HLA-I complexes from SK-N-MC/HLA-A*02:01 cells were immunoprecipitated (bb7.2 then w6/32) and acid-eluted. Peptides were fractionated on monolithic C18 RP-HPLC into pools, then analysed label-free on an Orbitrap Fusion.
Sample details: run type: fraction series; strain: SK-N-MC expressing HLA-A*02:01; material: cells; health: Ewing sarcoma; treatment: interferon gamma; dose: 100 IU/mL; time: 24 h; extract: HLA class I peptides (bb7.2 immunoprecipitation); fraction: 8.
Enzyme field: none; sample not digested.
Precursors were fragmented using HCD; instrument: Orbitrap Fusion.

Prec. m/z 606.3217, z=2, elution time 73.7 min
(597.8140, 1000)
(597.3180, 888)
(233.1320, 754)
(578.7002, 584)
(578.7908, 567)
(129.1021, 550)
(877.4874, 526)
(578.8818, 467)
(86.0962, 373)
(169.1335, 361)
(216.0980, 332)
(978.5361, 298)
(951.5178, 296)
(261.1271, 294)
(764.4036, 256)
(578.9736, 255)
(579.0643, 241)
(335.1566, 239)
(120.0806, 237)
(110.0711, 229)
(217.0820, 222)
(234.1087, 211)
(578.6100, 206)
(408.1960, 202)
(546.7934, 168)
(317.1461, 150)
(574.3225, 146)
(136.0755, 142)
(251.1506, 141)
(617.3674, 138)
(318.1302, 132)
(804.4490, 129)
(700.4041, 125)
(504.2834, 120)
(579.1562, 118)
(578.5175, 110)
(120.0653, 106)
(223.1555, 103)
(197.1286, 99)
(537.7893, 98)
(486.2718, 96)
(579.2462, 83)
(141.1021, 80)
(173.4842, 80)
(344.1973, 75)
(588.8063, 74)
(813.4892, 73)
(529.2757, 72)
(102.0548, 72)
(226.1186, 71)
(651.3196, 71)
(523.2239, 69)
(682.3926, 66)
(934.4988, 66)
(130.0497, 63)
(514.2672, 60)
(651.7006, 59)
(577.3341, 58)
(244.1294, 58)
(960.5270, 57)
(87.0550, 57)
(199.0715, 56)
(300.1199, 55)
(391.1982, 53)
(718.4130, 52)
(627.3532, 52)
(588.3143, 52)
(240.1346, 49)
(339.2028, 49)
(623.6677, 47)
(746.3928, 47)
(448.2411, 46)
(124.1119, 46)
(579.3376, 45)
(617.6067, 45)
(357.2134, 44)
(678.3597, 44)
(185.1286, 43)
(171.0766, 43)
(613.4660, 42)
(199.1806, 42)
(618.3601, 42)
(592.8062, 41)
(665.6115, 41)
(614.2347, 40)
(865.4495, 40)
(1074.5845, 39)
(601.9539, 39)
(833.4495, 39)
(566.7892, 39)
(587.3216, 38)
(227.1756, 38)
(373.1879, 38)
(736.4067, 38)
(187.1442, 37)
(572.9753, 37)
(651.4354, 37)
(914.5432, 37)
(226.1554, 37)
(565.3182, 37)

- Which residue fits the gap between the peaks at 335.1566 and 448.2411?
  Gap 113.0845: leucine or isoleucine (L/I), residue mass 113.0841.

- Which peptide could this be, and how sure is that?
  - M[+15.9949]LFDKLITNT (99%)

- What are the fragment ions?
  imm L/I 86.0962
imm N 87.0550
y1-H2O+ 102.0548
y1+ 120.0653
imm F 120.0806
b2-CH4SO+ 197.1286
internal LI-CO 199.1806
y2-H2O+ 216.0980
y2-NH3+ 217.0820
internal LI 227.1756
a2+ 233.1320
y2+ 234.1087
internal DK 244.1294
b2+ 261.1271
y3-H2O+ 317.1461
y3-NH3+ 318.1302
y3+ 335.1566
b3-CH4SO+ 344.1973
internal DKL 357.2134
internal FDK 391.1982
b3+ 408.1960
y4+ 448.2411
internal LFDK 504.2834
b4+ 523.2239
b9-H2O++ 537.7893
b9++ 546.7934
precursor-CH4SO++ 574.3225
b5-CH4SO+ 587.3216
precursor-H2O++ 597.3180
precursor-NH3++ 597.8140
b5+ 651.3196
b6-CH4SO+ 700.4041
a6+ 736.4067
b6-H2O+ 746.3928
b6+ 764.4036
y7+ 804.4490
b7-CH4SO+ 813.4892
b7+ 877.4874
b8-CH4SO+ 914.5432
y8-NH3+ 934.4988
y8+ 951.5178
b8-H2O+ 960.5270
b8+ 978.5361

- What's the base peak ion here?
  The ion precursor-NH3++ gives the peak at m/z 597.8140; it corresponds to the whole peptide after loss of ammonia.

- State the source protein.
  ATPase family AAA domain-containing protein 2 (ATAD2, Q6PL18), residues 171 to 180.

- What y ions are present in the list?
  y1, y2, y3, y4, y7 and y8.

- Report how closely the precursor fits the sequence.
  That is an error of +1.7 ppm, since the calculated m/z is 606.3207.